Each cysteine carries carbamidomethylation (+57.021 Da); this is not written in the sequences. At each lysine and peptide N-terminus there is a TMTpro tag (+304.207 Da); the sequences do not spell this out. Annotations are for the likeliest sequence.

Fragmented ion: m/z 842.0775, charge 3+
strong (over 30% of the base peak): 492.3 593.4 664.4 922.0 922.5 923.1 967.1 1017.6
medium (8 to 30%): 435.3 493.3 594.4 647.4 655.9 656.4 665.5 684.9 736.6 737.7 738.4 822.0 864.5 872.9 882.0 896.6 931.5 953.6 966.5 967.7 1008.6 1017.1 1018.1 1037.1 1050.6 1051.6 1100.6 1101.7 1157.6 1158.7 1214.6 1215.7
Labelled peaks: y3 at 435.3; y4 at 492.3; y4 13C at 493.3; y5 at 593.4; y5 13C at 594.4; y12²⁺ at 655.9; y6 at 664.4; y6 13C at 665.5; b5 at 736.6; b5 13C at 737.7; b14-H2O²⁺ at 822.0; y8 at 864.5; b6 at 896.6; b16-H2O²⁺ at 922.0; b7 at 953.6; b17²⁺ at 966.5; b18²⁺ at 1017.1; y10 at 1050.6; y10 13C at 1051.6; b8 at 1100.6; b9 at 1157.6; b9 13C at 1158.7; b10 at 1214.6; b10 13C at 1215.7
Top candidate: GFAGVCGFGGPYGETVATGPYR
ID confidence: 0.99
Competing matches: none found
PTMs: only the fixed ones | Formula: C108[13C]7H167N27[15N]2O33S | Calculated monoisotopic mass: 2523.2177 Da | Precursor mass error: -2.8 ppm | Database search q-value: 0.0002 | From protein: Constitutive coactivator of PPAR-gamma-like protein 1 (FAM120A, Q9NZB2) | Taxon: Homo sapiens | Observed mass: 2523.211 Da

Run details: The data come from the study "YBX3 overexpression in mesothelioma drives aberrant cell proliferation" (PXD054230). The material is from Homo sapiens. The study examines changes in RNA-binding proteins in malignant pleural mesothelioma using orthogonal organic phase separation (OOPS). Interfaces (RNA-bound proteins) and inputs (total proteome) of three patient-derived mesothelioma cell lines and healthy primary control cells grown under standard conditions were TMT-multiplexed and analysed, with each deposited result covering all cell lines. Enzyme: trypsin. Mass spectrometer: Orbitrap Fusion Lumos. Fragmentation method: CID. Fragment m/z values are accurate only to about 0.5.